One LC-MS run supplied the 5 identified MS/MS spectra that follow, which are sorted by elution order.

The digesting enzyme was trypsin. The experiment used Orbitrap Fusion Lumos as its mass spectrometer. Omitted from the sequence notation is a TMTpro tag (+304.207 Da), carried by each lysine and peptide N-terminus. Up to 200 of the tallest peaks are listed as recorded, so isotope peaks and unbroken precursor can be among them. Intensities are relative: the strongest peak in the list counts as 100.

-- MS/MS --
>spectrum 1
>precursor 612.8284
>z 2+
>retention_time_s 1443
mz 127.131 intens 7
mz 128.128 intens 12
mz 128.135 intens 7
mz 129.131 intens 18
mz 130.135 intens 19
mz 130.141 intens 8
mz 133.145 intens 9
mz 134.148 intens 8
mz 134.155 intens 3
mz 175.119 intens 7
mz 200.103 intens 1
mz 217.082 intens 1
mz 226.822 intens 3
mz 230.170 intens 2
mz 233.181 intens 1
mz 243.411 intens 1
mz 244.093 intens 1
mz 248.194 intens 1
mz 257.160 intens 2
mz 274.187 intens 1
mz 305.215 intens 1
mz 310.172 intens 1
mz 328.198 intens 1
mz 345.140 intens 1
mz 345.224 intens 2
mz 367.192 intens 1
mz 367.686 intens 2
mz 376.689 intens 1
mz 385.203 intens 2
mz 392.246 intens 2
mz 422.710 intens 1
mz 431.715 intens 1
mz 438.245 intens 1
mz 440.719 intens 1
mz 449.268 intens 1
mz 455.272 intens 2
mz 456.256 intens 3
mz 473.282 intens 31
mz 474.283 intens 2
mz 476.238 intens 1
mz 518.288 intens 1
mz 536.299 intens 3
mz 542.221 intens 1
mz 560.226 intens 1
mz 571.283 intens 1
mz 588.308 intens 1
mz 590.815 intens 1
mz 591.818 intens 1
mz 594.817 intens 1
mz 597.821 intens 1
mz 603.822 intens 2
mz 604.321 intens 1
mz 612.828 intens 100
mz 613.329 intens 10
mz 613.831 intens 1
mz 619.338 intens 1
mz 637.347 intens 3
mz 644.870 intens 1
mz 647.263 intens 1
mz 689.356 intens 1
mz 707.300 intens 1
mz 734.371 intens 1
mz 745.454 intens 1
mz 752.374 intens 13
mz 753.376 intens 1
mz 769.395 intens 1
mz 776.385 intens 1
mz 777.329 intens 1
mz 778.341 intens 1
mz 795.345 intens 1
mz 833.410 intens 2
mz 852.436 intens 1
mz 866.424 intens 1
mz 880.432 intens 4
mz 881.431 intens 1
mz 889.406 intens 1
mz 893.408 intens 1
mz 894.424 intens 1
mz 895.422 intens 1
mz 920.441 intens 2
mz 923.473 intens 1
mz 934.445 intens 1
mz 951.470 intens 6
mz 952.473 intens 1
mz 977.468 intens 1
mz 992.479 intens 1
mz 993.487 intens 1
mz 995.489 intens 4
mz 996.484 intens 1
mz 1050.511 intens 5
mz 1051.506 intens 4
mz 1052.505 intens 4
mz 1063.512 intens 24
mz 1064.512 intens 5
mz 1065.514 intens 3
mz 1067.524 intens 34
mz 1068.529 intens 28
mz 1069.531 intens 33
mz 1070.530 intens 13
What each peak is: y1 175.119, y2 274.187, y3 345.224, y4 473.282, y5 588.308, y6 689.356, y7 776.385, y8 833.410, b1 392.246, b2 449.268, b3 536.299, b4 637.347, b5 752.374, b6 880.432, b7 951.470, y2-NH3 257.160, y3-NH3 328.198, y4-H2O 455.272, y4-NH3 456.256, y5-NH3 571.283, b3-H2O 518.288, b4-H2O 619.338, b7-NH3 934.445, a6 852.436, a7 923.473, precursor-H2O++ 603.822, precursor++ 612.828, QA internal 200.103, TD internal 217.082, DQ internal 244.093, TDQ internal 345.140, cleaved tag 305.215, reporter ion 127.131, reporter ion 128.128, reporter ion 128.135, reporter ion 129.131, reporter ion 130.135, reporter ion 130.141, reporter ion 133.145, reporter ion 134.148, reporter ion 134.155, y4 M+1 474.283, precursor-H2O++ M+1 604.321, precursor++ M+1 613.329, precursor++ M+2 613.831, b5 M+1 753.376, b6 M+1 881.431, b7 M+1 952.473
Call: SGSTDQAVR [high]
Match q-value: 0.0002
Precursor neutral mass: 1223.642 Da

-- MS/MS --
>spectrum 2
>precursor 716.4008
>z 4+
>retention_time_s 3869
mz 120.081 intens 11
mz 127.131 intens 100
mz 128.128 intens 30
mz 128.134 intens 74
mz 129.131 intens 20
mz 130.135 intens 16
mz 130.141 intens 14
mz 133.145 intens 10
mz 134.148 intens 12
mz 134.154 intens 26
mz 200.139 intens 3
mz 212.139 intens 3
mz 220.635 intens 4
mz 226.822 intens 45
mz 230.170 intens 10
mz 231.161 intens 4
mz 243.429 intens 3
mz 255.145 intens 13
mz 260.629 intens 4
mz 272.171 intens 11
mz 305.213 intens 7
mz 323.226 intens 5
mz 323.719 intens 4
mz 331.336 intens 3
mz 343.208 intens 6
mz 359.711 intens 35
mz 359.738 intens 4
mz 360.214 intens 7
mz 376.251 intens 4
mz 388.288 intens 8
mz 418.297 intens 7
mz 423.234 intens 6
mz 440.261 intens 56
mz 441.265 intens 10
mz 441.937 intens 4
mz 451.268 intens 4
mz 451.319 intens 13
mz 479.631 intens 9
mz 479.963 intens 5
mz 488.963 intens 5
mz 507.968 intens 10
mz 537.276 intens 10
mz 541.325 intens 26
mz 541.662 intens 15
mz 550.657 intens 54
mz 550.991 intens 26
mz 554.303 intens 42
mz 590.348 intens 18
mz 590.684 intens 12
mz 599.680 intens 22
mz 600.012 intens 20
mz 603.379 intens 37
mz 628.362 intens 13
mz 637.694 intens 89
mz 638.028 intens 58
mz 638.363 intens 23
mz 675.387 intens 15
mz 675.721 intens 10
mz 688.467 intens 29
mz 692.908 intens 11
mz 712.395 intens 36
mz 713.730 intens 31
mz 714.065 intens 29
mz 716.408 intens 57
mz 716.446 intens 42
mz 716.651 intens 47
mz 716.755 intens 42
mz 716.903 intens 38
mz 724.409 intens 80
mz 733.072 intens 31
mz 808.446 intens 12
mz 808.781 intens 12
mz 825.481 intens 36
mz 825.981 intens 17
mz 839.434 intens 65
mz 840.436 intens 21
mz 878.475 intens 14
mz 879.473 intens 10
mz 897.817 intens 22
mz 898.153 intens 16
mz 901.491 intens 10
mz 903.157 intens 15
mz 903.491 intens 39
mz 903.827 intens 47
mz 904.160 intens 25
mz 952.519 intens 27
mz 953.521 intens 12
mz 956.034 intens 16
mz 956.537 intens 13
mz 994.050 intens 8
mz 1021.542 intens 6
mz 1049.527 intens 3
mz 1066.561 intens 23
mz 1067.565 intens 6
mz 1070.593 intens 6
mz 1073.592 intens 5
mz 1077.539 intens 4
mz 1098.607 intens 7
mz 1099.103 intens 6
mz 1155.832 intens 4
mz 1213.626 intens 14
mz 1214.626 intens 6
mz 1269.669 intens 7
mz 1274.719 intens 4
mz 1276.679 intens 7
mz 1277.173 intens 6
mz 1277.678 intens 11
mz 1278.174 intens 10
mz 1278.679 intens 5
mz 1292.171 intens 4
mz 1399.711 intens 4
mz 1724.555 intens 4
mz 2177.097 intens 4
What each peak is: y2 272.171, y3 343.208, y4 440.261, y4++ 220.635, y5 554.303, y7 724.409, y8 839.434, y9 952.519, y10 1066.561, y11 1213.626, b1++ 231.161, b4++ 359.711, b7+++ 451.268, b8+++ 488.963, b9+++ 507.968, b10++ 825.481, b10+++ 550.657, b11+++ 599.680, b12++ 956.034, b12+++ 637.694, b13+++ 675.387, b14+++ 713.730, b15++ 1098.607, b17+++ 808.446, y2-NH3 255.145, y4-NH3 423.234, y5-NH3 537.276, y10-NH3 1049.527, F immonium 120.081, cleaved tag 305.213, reporter ion 127.131, reporter ion 128.128, reporter ion 128.134, reporter ion 129.131, reporter ion 130.135, reporter ion 130.141, reporter ion 133.145, reporter ion 134.148, reporter ion 134.154, b4++ M+1 360.214, y4 M+1 441.265, b10+++ M+1 550.991, b11+++ M+1 600.012, b12+++ M+1 638.028, b12+++ M+2 638.363, b13+++ M+1 675.721, b14+++ M+1 714.065, b17+++ M+1 808.781, b10++ M+1 825.981, y8 M+1 840.436, y9 M+1 953.521, b12++ M+1 956.537, y10 M+1 1067.565, b15++ M+1 1099.103, y11 M+1 1214.626
Call: RAADNKSLGQFNLDGINPAPR [high]
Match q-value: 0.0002
Precursor neutral mass: 2861.574 Da

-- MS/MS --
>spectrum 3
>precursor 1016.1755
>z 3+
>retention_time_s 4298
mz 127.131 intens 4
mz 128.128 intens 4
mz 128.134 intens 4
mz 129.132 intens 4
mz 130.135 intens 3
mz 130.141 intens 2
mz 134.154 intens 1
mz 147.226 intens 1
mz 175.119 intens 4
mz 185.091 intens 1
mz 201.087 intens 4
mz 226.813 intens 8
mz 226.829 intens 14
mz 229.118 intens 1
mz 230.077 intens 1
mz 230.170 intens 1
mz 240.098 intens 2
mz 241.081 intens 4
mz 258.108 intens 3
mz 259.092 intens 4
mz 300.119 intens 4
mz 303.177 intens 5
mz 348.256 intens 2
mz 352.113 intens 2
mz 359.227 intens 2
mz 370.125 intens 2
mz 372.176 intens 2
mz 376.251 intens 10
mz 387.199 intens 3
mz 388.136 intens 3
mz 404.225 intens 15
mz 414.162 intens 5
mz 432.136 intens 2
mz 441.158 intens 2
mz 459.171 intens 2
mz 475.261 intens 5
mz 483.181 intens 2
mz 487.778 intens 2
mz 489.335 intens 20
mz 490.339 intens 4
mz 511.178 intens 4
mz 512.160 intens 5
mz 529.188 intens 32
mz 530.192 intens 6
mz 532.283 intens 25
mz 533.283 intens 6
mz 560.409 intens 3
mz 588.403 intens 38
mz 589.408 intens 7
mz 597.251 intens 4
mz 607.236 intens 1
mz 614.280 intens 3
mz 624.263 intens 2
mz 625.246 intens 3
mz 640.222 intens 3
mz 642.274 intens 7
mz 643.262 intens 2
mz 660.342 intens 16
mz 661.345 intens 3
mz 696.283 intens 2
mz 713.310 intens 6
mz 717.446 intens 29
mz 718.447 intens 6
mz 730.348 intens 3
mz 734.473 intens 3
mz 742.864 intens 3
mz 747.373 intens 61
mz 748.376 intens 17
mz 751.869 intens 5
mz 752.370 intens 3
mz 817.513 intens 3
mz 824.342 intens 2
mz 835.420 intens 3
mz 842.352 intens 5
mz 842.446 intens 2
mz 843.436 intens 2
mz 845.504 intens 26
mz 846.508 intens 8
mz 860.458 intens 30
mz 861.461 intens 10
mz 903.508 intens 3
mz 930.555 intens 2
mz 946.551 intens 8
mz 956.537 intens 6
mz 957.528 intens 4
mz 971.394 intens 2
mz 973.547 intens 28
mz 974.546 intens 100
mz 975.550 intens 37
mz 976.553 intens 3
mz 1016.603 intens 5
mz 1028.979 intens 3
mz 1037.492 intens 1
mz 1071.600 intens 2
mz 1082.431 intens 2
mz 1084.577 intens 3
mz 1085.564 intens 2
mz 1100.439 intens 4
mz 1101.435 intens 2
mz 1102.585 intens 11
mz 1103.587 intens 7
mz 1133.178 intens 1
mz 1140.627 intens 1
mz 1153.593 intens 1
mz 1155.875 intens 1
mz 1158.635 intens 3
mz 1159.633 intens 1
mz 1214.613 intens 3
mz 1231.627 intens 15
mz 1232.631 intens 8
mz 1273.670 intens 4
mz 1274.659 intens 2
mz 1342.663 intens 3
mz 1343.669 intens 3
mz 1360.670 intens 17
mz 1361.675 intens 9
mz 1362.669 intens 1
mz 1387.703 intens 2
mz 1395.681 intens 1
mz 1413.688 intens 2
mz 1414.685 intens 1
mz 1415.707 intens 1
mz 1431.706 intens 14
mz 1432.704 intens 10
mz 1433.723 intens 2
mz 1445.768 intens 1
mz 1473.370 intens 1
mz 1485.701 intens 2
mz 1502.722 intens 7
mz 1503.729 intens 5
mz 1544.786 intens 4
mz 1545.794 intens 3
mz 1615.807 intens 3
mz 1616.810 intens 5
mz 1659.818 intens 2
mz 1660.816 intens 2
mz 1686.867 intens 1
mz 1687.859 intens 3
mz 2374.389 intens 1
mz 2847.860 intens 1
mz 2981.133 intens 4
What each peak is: y1 175.119, y2 303.177, y3 404.225, y4 475.261, y5 532.283, y6 660.342, y7 747.373, y8 860.458, y9 973.547, y10 1102.585, y11 1231.627, y12 1360.670, y13 1431.706, y14 1544.786, y15 1659.818, b1 376.251, b2 489.335, b3 588.403, b4 717.446, b5 845.504, b6 974.546, b7 1071.600, b8 1158.635, b9 1273.670, b10 1387.703, b11 1502.722, b12 1615.807, y3-NH3 387.199, y7-NH3 730.348, y8-H2O 842.446, y8-NH3 843.436, y10-H2O 1084.577, y10-NH3 1085.564, y12-H2O 1342.663, y13-H2O 1413.688, b6-H2O 956.537, b6-NH3 957.528, b8-H2O 1140.627, b11-NH3 1485.701, a1 348.256, a3 560.409, a5 817.513, a6 946.551, PS internal 185.091, AE internal 201.087, VE internal 229.118, DN internal 230.077, EQ-H2O internal 240.098, EE-H2O internal 241.081, EQ internal 258.108, EE internal 259.092, PSD internal 300.119, EEE-H2O internal 370.125, EEL internal 372.176, EEE internal 388.136, PSDN internal 414.162, SDND internal 432.136, AEEE internal 459.171, PSDND internal 529.188, PSDNDL internal 642.274, reporter ion 127.131, reporter ion 128.128, reporter ion 128.134, reporter ion 129.132, reporter ion 130.135, reporter ion 130.141, reporter ion 134.154, b2 M+1 490.339, PSDND internal M+1 530.192, y5 M+1 533.283, b3 M+1 589.408, y6 M+1 661.345, b4 M+1 718.447, y7 M+1 748.376, b5 M+1 846.508, y8 M+1 861.461, b6 M+1 975.550, b6 M+2 976.553, y10 M+1 1103.587, b8 M+1 1159.633, y11 M+1 1232.631, y12-H2O M+1 1343.669, y12 M+1 1361.675, y12 M+2 1362.669, y13-H2O M+1 1414.685, y13 M+1 1432.704, b11 M+1 1503.729, y14 M+1 1545.794, b12 M+1 1616.810, y15 M+1 1660.816
Call: ALVEQEPSDNDLAEEELLSQGATQR [high]
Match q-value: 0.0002
Precursor neutral mass: 3045.505 Da

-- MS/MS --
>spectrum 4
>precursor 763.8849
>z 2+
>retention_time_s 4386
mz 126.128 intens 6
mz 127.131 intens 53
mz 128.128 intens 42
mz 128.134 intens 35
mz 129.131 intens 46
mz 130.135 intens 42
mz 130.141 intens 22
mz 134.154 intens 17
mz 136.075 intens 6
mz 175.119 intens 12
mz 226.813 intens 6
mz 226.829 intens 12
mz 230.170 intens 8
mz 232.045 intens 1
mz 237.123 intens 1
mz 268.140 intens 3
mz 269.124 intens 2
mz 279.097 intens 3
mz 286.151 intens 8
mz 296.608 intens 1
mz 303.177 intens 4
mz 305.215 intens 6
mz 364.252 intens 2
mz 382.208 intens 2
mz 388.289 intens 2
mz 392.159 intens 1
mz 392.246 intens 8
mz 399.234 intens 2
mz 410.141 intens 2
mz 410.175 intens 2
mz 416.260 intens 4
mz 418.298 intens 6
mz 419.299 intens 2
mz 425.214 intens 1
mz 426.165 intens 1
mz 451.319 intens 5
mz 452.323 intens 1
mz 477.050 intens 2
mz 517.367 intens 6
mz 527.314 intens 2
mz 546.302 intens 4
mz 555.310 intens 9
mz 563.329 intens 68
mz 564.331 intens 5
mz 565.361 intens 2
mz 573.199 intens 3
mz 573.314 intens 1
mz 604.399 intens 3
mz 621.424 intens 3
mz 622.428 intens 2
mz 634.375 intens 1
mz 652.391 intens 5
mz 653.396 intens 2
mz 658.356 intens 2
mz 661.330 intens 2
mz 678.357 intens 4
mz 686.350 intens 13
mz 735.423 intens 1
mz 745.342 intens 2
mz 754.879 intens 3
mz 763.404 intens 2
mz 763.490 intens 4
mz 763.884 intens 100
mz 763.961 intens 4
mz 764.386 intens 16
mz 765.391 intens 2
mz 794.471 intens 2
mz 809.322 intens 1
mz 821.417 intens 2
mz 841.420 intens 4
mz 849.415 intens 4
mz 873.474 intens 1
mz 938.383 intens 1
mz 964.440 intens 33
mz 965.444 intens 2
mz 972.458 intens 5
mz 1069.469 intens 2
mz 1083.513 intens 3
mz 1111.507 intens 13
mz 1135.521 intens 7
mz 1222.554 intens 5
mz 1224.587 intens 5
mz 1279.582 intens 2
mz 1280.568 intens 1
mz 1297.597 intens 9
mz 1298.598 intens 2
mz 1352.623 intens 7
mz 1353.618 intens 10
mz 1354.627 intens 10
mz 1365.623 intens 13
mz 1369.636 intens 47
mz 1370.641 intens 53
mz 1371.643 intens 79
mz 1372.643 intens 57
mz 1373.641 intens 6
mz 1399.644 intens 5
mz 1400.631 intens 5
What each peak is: y1 175.119, y2 303.177, y3 416.260, y4 563.329, y5 678.357, y6 841.420, y7 972.458, y8 1135.521, b1 392.246, b2 555.310, b3 686.350, b4 849.415, b5 964.440, b6 1111.507, b7 1224.587, y2-NH3 286.151, y3-NH3 399.234, y4-NH3 546.302, y5-NH3 661.330, a1 364.252, a2 527.314, a3 658.356, a4 821.417, a6 1083.513, precursor-H2O++ 754.879, precursor++ 763.884, MYD internal 410.141, YDF internal 426.165, YMYD internal 573.199, Y immonium 136.075, cleaved tag 305.215, reporter ion 126.128, reporter ion 127.131, reporter ion 128.128, reporter ion 128.134, reporter ion 129.131, reporter ion 130.135, reporter ion 130.141, reporter ion 134.154, y4 M+1 564.331, precursor++ M+1 764.386, b5 M+1 965.444
Call: SYMYDFIQR [high]
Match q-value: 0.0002
Precursor neutral mass: 1525.755 Da

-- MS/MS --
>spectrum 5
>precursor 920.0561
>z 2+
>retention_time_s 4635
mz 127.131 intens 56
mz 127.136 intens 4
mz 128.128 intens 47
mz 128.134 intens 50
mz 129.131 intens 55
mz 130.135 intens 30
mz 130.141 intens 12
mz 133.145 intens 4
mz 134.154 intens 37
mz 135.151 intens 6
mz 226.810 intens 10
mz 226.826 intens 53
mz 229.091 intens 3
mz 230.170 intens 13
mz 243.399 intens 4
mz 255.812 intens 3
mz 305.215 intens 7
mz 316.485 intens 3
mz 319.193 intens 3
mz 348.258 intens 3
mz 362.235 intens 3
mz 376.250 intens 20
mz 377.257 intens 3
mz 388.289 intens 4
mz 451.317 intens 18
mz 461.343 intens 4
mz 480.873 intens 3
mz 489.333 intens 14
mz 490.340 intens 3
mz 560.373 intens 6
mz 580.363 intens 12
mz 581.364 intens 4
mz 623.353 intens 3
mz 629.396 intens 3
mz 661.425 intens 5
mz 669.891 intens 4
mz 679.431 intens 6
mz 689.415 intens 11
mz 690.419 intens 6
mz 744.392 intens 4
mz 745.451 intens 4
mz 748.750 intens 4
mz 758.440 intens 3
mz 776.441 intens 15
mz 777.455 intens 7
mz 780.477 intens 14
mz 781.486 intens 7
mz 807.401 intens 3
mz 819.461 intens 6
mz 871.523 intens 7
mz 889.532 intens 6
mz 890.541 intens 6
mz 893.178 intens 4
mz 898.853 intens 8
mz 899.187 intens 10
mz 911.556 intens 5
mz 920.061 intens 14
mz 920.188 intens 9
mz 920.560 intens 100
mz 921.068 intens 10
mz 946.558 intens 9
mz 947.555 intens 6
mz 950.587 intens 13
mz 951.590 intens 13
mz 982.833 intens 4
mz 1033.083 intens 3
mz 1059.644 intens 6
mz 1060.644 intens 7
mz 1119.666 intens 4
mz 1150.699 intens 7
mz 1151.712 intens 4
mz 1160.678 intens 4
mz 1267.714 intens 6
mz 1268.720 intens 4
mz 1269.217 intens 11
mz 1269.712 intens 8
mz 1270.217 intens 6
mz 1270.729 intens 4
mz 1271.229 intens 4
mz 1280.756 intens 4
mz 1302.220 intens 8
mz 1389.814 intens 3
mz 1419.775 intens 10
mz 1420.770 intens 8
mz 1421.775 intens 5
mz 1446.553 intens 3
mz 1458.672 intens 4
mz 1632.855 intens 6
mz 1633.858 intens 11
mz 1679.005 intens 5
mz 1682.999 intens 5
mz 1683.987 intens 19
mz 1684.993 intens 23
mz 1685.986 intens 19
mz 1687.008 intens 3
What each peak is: y1 451.317, y2 580.363, y3 679.431, y4 780.477, y6 950.587, y8 1150.699, b1 376.250, b2 489.333, b3 560.373, b4 689.415, b5 776.441, b6 889.532, b7 946.558, b8 1059.644, b9 1160.678, y3-H2O 661.425, b5-H2O 758.440, b6-H2O 871.523, a1 348.258, a2 461.343, precursor-NH3++ 911.556, precursor++ 920.061, cleaved tag 305.215, reporter ion 127.131, reporter ion 127.136, reporter ion 128.128, reporter ion 128.134, reporter ion 129.131, reporter ion 130.135, reporter ion 130.141, reporter ion 133.145, reporter ion 134.154, reporter ion 135.151, b1 M+1 377.257, b2 M+1 490.340, y2 M+1 581.364, b4 M+1 690.419, y4 M+1 781.486, b6 M+1 890.541, b7 M+1 947.555, y6 M+1 951.590, b8 M+1 1060.644, y8 M+1 1151.712
Call: ALAESIGITVEK [high]
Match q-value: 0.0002
Precursor neutral mass: 1838.098 Da